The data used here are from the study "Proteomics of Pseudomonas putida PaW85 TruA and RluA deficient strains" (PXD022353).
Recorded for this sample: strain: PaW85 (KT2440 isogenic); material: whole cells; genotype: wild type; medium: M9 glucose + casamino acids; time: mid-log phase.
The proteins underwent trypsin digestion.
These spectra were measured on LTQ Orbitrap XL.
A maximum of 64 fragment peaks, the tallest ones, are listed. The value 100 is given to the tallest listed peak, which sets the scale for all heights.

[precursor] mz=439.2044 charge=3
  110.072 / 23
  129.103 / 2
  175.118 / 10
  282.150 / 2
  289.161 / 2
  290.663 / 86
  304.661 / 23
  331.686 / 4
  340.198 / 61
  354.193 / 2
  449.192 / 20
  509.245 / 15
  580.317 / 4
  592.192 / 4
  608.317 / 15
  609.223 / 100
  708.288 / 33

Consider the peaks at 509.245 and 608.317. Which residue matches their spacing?
Gap of 99.072 observed, consistent with residue mass 99.068 for valine (V).

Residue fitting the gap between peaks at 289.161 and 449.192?
The gap amounts to 160.031; the matching residue is cysteine (C) with carbamidomethylation at residue mass 160.031.

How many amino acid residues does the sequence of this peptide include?
It contains 11 residues.

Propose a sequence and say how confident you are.
HGKGEVVC[Carbamidomethyl]C[Carbamidomethyl]NR (0.99)

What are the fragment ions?
* 110.072 = Imm-H
* 175.118 = y1
* 289.161 = y2
* 304.661 = b6^2+
* 354.193 = b7^2+
* 449.192 = y3
* 509.245 = b5
* 580.317 = a6
* 592.192 = y4-NH3
* 608.317 = b6
* 609.223 = y4
* 708.288 = y5

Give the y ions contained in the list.
y1, y2, y3, y4 and y5.

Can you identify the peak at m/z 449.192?
The ion at m/z 449.192 is y3, corresponding to the last 3 residues (CNR), charge 1+.